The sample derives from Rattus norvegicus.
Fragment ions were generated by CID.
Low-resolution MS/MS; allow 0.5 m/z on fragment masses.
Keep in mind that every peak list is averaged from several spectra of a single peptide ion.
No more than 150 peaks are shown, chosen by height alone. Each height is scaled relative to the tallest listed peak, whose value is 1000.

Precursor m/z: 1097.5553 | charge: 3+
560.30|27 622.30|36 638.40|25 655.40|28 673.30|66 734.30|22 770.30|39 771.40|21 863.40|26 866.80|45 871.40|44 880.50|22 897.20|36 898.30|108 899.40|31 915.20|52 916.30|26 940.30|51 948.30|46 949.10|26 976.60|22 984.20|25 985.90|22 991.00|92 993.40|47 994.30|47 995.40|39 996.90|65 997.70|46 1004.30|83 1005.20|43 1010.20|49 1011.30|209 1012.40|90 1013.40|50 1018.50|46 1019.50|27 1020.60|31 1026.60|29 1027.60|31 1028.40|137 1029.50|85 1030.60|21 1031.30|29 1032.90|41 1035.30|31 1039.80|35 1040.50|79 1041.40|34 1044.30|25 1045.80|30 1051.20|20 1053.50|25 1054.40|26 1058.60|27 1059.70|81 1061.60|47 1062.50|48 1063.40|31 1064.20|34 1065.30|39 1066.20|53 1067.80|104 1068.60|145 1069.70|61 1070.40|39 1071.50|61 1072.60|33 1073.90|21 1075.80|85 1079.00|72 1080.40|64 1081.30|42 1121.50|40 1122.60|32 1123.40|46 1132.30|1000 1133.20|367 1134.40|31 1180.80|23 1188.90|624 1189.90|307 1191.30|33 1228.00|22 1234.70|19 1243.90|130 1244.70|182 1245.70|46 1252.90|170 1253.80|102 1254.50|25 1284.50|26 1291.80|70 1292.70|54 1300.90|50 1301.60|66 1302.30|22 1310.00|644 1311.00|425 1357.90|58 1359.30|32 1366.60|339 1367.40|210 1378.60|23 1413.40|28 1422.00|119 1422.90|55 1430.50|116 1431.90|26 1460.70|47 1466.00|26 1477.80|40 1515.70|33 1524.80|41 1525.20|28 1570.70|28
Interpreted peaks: y7 at 871.40; y8 at 1018.50; y12 at 1460.70; y17^2+ at 1004.30; y20^2+ at 1132.30; y21^2+ at 1188.90; y22^2+ at 1252.90; y23^2+ at 1310.00; y24^2+ at 1366.60; y25^2+ at 1430.50; b5 at 560.30; b6 at 673.30; b9 at 1028.40; y22-H2O^2+ at 1243.90; b8-NH3 at 898.30; b8-NH3 13C at 899.40; y8 13C at 1019.50; b9 13C at 1029.50
Proposed peptide: GDMQQLNQLGAQQFSALTEVLFHFLTEPK, firm
Residues the ladder does not order: G1-Q4, G10-Q12, Q13-L17, T18-L21, H23-K29